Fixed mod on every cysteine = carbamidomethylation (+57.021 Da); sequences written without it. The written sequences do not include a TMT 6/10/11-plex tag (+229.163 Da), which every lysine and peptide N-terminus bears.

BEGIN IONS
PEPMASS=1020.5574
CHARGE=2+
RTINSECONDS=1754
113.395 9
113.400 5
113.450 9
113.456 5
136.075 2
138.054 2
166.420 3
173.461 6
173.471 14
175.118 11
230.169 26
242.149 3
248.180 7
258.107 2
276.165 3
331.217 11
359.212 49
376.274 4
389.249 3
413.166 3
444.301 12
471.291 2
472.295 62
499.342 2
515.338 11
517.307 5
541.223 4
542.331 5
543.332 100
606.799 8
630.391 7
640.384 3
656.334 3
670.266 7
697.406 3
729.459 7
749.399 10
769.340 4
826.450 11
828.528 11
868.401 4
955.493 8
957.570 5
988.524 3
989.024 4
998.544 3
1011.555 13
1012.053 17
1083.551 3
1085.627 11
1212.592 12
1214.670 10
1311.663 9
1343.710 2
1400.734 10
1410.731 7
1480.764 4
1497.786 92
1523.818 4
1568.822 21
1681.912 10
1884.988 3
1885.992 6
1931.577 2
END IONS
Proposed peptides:
1) ELAPGEEQEVVLQLTR, probability 99%
Mods: only the fixed ones; Precursor error: -4.9 ppm; Matched intensity: 84%; Backbone bonds with an ion: 15 of 15; Stretches of unproven order: none
Annotation:
175.118	y1
276.165	y2
389.249	y3
517.307	y4
630.391	y5
729.459	y6
828.528	y7
957.570	y8
1085.627	y9
1214.670	y10
1343.710	y11
1400.734	y12
1497.786	y13
749.399	y13++
1568.822	y14
1681.912	y15
359.212	b1
472.295	b2
543.332	b3
640.384	b4
697.406	b5
826.450	b6
955.493	b7
1083.551	b8
1212.592	b9
1311.663	b10
1410.731	b11
1523.818	b12
1480.764	y13-NH3
331.217	a1
444.301	a2
515.338	a3
1011.555	p-H2O++
1012.053	p-NH3++
242.149	int LQ
258.107	int EQ
413.166	int PGEE
541.223	int PGEEQ
670.266	int PGEEQE
230.169	whole tag

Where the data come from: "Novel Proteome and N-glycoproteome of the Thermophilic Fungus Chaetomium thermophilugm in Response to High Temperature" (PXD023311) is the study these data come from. Species: Thermochaetoides thermophila. Protease for the digest: trypsin. Mass spectrometer Q Exactive Plus, fragmentation HCD.